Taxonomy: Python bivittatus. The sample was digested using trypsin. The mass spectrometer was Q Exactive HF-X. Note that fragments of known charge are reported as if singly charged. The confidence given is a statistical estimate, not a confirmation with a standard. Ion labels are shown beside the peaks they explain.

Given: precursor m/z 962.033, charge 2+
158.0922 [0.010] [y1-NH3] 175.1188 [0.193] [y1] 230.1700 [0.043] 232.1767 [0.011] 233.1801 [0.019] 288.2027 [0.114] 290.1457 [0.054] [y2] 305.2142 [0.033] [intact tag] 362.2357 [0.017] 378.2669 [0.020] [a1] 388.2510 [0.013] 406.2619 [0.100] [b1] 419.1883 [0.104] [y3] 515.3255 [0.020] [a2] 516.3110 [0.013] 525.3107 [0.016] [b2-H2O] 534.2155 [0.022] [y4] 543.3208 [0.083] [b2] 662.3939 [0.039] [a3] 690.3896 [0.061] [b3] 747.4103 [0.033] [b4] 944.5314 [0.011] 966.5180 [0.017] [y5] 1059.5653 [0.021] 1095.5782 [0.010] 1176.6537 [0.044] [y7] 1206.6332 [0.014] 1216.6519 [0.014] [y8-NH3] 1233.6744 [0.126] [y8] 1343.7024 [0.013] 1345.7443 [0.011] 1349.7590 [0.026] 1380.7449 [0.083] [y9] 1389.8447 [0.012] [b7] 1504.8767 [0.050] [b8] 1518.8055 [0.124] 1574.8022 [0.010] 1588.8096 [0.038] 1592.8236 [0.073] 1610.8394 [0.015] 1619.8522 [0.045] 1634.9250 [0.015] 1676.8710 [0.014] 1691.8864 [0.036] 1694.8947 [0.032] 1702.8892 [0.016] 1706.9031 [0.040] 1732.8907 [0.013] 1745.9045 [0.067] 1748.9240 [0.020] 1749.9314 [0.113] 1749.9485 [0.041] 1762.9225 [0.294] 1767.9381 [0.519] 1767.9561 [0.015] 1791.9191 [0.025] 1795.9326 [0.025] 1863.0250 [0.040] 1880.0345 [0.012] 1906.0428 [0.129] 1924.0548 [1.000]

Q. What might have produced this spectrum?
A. [TMTpro]-THFGPLK[TMTpro]DEDR - confident

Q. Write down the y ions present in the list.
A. y1, y2, y3, y4, y5, y7, y8 and y9.

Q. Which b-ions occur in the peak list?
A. b1, b2, b3, b4, b7 and b8.

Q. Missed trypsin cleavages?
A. Yes: after K7 (1 in all).